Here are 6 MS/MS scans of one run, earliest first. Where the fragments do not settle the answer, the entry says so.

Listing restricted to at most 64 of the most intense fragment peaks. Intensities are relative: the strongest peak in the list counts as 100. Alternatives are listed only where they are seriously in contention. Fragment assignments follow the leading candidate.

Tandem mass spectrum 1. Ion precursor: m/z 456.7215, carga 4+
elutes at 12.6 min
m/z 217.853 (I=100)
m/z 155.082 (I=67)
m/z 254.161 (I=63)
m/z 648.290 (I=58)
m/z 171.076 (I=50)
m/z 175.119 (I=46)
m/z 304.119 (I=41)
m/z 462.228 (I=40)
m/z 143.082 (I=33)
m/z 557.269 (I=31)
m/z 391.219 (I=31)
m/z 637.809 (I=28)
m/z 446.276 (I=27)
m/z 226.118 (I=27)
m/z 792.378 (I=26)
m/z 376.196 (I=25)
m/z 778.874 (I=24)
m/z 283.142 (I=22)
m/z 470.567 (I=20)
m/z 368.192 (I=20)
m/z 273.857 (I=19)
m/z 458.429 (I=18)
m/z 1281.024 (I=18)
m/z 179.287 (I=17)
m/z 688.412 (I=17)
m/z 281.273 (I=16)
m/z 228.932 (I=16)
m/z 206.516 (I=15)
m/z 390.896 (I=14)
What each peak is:
175.12 y1 +R
462.23 y4 +TGE
648.29 y6 +GE
637.81 y12²⁺
778.87 y15²⁺ +GPQ
557.27 y16³⁺ +P[Oxidation]
155.08 b2 +GP
283.14 GPQ internal
Shortlist:
1. GPP[Oxidation]GPQGP[Oxidation]RGDKGETGER (confidence 35%)
2. other (confidence 65%)

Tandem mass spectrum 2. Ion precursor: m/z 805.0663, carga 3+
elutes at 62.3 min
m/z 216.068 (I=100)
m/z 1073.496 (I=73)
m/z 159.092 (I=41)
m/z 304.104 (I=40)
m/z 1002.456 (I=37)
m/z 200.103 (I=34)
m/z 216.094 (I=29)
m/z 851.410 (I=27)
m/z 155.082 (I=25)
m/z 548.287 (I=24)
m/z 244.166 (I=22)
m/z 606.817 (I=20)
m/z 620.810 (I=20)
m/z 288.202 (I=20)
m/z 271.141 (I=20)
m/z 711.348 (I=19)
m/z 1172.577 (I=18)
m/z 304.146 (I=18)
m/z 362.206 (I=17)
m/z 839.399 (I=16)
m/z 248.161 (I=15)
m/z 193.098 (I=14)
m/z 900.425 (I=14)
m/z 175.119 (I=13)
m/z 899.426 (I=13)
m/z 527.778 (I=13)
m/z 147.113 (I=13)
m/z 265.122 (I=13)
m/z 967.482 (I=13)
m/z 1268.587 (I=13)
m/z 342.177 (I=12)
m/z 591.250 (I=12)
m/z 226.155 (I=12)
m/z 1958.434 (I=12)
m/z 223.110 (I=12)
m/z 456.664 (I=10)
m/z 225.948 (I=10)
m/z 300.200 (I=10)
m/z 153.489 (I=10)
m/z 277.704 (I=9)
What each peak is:
147.11 y1 +K
248.16 y2 +T
362.21 y3 +N
548.29 y4 +W
711.35 y5 +Y
839.40 y6 +Q
1002.46 y7 +Y
1073.50 y8 +A
1172.58 y9 +V
155.08 b2 +GP
527.78 b10²⁺
620.81 b11²⁺ +W
226.16 a3
159.09 Imm-W
Shortlist:
1. GPVHIVHAENWVAYQYWNTK picked at isotope +1 (confidence 99%)
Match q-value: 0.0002 | Protein match: ER membrane protein complex subunit 1 (EMC1, A0A3Q1M901) | Position in protein: 823-842

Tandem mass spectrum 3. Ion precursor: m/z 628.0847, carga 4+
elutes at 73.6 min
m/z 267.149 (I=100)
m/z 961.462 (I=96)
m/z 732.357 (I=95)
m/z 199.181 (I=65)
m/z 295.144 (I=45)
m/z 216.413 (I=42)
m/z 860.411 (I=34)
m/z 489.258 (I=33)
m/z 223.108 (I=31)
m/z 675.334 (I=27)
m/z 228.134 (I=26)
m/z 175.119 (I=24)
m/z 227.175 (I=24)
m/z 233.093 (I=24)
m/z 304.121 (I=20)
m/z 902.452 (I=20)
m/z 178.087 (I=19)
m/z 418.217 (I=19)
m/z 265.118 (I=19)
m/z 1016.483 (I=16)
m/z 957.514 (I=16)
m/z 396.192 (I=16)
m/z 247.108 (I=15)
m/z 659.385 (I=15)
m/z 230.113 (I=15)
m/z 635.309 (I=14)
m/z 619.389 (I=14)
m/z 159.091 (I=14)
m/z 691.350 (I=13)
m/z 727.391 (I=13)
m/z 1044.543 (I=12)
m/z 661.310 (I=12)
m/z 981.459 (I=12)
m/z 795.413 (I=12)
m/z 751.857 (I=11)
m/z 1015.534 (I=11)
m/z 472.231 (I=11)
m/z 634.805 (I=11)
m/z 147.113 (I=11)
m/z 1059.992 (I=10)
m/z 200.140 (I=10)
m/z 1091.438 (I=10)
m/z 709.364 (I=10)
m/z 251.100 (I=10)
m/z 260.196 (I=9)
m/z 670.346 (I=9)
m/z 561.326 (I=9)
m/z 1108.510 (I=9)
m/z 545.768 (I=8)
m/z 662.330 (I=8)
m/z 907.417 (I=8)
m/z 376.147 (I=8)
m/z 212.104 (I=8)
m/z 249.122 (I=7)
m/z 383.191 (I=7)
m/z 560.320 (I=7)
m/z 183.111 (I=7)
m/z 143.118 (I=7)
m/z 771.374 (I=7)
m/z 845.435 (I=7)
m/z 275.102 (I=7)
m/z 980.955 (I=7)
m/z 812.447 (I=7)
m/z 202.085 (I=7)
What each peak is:
147.11 y1 +K
661.31 y6
845.44 y8 +AI
902.45 y9 +G
1015.53 y10 +I
634.81 b11²⁺
691.35 b12²⁺ +L
635.31 b11²⁺ isotope
Shortlist:
1. FRGHLDNISNNLLIGAINVEN[Deamidated]GK (confidence 65%)
2. FRGHLDNISNNLLIGAIN[Deamidated]VENGK (confidence 20%)
3. other (confidence 15%)
Protein match: Aconitate hydratase, mitochondrial (ACO2, P20004) | Position in protein: 606-628

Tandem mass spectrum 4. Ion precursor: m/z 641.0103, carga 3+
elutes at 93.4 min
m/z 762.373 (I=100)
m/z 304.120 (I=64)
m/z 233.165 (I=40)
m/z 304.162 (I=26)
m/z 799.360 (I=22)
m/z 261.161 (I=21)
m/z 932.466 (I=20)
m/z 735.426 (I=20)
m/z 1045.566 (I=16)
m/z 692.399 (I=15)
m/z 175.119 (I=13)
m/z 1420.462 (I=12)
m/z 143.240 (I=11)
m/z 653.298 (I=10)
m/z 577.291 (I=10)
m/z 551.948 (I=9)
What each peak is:
175.12 y1 +R
304.16 y2 +E
577.29 b4
762.37 b6 +QG
932.47 b8 +VA
1045.57 b9 +L
Shortlist:
1. RYAWQGVALLPFVDER picked at isotope +1 (confidence 90%)
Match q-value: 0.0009 | Protein match: 5'-3' exoribonuclease (XRN2, F1MKX7) | Position in protein: 641-656

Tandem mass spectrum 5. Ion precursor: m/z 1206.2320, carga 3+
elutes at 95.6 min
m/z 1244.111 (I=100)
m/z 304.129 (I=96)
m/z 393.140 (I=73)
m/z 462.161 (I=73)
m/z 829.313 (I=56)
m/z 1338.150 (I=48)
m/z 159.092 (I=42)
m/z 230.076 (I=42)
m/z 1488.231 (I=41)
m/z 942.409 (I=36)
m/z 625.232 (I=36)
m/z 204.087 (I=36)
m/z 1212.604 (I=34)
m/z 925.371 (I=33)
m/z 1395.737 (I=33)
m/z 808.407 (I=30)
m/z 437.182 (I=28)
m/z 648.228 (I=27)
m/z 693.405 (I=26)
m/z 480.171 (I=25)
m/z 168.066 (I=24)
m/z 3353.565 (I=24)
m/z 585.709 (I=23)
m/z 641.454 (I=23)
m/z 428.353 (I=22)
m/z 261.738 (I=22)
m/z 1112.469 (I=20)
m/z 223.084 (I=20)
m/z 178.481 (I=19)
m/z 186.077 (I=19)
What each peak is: none
Shortlist: unknown

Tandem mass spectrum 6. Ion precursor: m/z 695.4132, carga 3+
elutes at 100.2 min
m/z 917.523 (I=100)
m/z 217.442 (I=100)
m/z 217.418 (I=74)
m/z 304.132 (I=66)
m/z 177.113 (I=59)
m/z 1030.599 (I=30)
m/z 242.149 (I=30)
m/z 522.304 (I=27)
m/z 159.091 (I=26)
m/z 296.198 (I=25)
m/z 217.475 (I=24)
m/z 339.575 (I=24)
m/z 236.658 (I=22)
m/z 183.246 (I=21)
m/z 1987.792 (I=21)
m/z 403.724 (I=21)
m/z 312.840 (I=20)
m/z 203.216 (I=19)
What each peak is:
522.30 y4
917.52 y8
1030.60 y9 +L
296.20 b3-H2O
159.09 Imm-W
Shortlist:
1. ISLLLIQSWLGPLQFLSR (confidence 30%)
2. AGLLQPPVRIVSQPQPARR picked at isotope +1 (confidence 20%)
3. other (confidence 50%)

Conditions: Derived from Bos taurus. Enzyme: trypsin. Spectra were recorded on Q Exactive HF using HCD fragmentation.